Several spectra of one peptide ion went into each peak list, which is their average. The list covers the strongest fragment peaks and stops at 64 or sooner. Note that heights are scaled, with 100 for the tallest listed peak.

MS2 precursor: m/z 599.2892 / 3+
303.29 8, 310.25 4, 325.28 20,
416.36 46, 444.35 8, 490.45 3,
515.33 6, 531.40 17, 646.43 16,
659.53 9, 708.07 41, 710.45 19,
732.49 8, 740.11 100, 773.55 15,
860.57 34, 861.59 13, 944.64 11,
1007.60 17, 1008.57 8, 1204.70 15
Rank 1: DSDPLNFM[+15.9949]SLEDLRK, probability 99%
Molecular formula: C76H122N20O28S
Intensity explained: 61%
Annotated peaks:
y2 303.29
y3 416.36
y4 531.40
y12++ 740.11
y6 773.55
y7 860.57
y7 M+1 861.59
y8 1007.60
y8 M+1 1008.57

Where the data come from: The sample analysed here came from Zea mays. Fragmentation was done with HCD. Low-resolution MS/MS; allow 0.5 m/z on fragment masses.